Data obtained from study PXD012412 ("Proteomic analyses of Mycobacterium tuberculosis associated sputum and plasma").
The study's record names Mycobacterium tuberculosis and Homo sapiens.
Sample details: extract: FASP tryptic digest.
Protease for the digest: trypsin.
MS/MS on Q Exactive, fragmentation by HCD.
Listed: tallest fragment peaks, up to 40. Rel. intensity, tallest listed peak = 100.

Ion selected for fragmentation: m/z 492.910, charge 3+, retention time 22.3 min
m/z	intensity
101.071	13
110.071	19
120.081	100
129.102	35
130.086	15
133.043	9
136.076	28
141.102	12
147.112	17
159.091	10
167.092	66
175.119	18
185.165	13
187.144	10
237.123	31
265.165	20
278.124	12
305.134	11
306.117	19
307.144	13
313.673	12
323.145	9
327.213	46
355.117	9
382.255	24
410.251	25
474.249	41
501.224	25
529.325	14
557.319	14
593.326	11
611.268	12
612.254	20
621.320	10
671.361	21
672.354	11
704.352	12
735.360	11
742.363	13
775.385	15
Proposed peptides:
* RLGM[+15.9949]FNIQH[+57.0215]C[+57.0215]K, probable
Formula: C62H101N21O17S2
Calculated monoisotopic mass: 1475.7126 Da
Bond coverage: 7 of 10
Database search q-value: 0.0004
Taxon: Homo sapiens
Assignments:
120.081 → imm(F)
327.213 → b3
474.249 → b4
129.102 → y1-H2O
501.224 → y3
410.251 → b4-CH4SO
671.361 → b6-CH4SO
612.254 → y4-NH3
110.071 → imm(H)
147.112 → y1
130.086 → y1-NH3
557.319 → b5-CH4SO
307.144 → y2
742.363 → y5
101.071 → imm(Q)
611.268 → y4-H2O
593.326 → a5
735.360 → b6
621.320 → b5
355.117 → int H[+57.0215]C[+57.0215]
323.145 → int QH[+57.0215]
133.043 → imm(C(cam))